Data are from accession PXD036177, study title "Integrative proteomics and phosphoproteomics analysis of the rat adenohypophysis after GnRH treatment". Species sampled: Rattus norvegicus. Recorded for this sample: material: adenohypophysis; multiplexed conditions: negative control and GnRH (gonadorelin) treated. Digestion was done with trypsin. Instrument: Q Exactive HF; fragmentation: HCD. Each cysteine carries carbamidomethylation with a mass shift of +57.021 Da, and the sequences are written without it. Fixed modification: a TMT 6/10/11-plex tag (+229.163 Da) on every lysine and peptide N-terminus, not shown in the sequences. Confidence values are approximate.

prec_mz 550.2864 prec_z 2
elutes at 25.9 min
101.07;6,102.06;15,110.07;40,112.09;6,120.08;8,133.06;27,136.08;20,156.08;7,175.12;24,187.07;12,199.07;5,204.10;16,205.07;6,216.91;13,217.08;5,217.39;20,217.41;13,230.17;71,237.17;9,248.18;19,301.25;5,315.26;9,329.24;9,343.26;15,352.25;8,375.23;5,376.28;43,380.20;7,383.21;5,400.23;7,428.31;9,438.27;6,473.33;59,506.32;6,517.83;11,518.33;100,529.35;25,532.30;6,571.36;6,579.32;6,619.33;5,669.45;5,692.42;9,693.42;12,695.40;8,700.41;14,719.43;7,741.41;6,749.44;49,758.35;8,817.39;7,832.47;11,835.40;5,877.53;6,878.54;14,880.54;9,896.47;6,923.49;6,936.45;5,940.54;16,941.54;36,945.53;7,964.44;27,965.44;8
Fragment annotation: 133.06 (y1), 204.10 (y2), 329.24 (b1), 428.31 (b2), 529.35 (b3), 692.42 (b4), 749.44 (b5), 896.47 (b6), 187.07 (y2-NH3), 832.47 (b6-CH4SO), 301.25 (a1), 136.08 (imm. Y), 230.17 (cleaved tag)
Assignment: VVTYGM[Oxidation]AN
ID confidence: firm, 99%
Calculated monoisotopic mass: 1098.5582 Da
Mass error: +0.0 ppm
Intensity explained: 28%
Bonds covered: 7 of 7
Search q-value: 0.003
Protein match: Synaptic vesicle membrane protein VAT-1 homolog (Vat1, Q3MIE4)
Neutral mass: 1098.558 Da
Cleavage: one end was not made by the enzyme
Residues whose order the peaks leave open: none